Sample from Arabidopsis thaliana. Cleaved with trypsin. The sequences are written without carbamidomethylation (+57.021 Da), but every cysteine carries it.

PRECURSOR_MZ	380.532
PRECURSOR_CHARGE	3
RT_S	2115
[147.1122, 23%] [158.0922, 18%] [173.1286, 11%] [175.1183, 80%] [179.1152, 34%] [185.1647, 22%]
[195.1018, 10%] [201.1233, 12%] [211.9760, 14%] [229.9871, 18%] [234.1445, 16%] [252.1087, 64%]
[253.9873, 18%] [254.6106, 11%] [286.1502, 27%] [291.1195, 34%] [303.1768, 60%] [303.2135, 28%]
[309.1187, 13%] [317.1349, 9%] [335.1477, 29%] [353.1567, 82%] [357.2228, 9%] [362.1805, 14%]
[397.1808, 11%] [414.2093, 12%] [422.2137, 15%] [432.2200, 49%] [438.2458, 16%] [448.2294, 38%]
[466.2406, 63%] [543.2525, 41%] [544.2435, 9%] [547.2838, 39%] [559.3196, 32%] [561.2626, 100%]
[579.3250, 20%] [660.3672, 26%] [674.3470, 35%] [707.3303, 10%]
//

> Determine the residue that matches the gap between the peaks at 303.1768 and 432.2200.
It works out to 129.0432, which fits glutamate (E) (residue mass 129.0426).

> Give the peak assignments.
mz,ion
175.1183,y1 +R
303.1768,y2 +Q
432.2200,y3 +E
561.2626,y4 +E
674.3470,y5 +L
252.1087,b2 +HN
353.1567,b3 +T
466.2406,b4 +L
579.3250,b5 +L
158.0922,y1-NH3
286.1502,y2-NH3
414.2093,y3-H2O
543.2525,y4-H2O
335.1477,b3-H2O
448.2294,b4-H2O
438.2458,a4

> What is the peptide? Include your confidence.
HNTLLEEQR
ID confidence: near certain

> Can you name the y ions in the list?
y1, y2, y3, y4 and y5.

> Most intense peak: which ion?
Assignment for m/z 561.2626: y4, i.e. the last 4 residues (EEQR), charge 1+.

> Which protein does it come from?
GYF domain-containing protein (At1g24300, F4I983), residues 973 to 981; it is shared, with other genes numbering 10.